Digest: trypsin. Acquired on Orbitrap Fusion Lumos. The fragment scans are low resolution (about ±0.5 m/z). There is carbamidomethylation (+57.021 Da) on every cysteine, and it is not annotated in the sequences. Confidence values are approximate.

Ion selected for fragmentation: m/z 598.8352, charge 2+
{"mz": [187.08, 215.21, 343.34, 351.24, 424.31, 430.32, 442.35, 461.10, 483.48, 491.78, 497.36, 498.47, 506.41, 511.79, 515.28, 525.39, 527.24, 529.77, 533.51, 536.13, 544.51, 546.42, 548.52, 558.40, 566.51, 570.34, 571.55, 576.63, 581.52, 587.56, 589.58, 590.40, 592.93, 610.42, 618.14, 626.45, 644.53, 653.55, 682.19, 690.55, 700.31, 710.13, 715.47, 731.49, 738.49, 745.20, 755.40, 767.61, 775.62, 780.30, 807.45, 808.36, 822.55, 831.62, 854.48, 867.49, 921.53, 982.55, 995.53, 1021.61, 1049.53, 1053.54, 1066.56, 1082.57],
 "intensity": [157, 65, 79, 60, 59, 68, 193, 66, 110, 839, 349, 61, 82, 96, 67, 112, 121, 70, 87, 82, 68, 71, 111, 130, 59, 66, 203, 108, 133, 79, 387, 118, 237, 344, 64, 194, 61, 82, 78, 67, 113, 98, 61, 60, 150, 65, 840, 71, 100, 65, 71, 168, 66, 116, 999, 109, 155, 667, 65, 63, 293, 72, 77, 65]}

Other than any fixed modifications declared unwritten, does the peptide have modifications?
No, none.

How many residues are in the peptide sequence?
It has 10 residues.

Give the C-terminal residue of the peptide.
Residue: arginine (R).

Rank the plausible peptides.
TLKVEEPQPR
Confidence: 99%

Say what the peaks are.
497.36 is y4, 626.45 is y5, 755.40 is y6, 854.48 is y7, 982.55 is y8, 491.78 is y8^2+, 548.52 is y9^2+, 215.21 is b2, 343.34 is b3, 442.35 is b4, 700.31 is b6, 511.79 is b9^2+, 424.31 is b4-H2O, 187.08 is a2, 589.58 is precursor-H2O^2+, 498.47 is y4 isotope